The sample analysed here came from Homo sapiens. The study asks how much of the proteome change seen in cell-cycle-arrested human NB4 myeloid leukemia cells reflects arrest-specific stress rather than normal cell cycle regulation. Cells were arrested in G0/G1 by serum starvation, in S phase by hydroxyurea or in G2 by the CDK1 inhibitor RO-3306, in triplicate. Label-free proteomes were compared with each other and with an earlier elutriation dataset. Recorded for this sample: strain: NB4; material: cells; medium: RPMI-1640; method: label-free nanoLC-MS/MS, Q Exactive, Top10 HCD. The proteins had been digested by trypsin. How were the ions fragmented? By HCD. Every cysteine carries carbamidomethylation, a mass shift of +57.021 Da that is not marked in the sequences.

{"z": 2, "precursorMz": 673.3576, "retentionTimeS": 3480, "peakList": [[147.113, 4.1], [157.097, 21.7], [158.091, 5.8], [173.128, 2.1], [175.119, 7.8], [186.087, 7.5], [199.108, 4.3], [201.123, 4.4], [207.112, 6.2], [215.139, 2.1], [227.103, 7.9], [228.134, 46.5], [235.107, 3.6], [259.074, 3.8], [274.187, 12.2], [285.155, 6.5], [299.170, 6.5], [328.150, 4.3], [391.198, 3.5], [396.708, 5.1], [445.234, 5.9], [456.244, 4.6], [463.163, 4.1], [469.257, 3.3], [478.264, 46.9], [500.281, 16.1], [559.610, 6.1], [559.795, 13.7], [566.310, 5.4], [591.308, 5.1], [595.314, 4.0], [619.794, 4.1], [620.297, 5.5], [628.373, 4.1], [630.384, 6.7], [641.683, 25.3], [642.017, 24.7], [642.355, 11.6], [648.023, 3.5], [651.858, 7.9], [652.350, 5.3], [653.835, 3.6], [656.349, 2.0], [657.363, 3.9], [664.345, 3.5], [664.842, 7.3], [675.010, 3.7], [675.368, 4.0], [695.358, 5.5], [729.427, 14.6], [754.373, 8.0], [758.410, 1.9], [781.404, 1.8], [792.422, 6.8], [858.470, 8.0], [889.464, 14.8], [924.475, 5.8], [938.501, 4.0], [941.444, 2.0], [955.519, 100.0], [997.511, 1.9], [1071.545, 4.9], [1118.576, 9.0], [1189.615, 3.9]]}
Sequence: (+43.01)-LAYPETKPEVR
Estimated probability: 99%
Modifications: carbamylation on the N-terminus; Elemental formula: C60H96N16O19; Calculated monoisotopic mass: 1344.7038 Da; Mass error: -2.3 ppm; Intensity explained: 60%; Protein match: Ubiquitin-protein ligase E3C (UBE3C, Q15386); Position in protein: 559-569; Species: Homo sapiens; Precursor neutral mass: 1344.701 Da
Fragment annotation: 157.10 -> b1 | 158.09 -> y1-17 | 175.12 -> y1 | 199.11 -> internal-PE-28 | 207.11 -> internal-AY-28 | 227.10 -> internal-PE | 228.13 -> b2 | 235.11 -> internal-AY | 274.19 -> y2 | 328.15 -> internal-PET | 391.20 -> b3 | 456.24 -> internal-PETK | 469.26 -> y8-18^2 | 478.26 -> y8^2 | 500.28 -> y4 | 559.80 -> y9^2 | 595.31 -> y10^2 | 628.37 -> y5 | 664.84 -> prec-17^2 | 729.43 -> y6 | 858.47 -> y7 | 938.50 -> y8-17 | 955.52 -> y8 | 1118.58 -> y9 | 1189.62 -> y10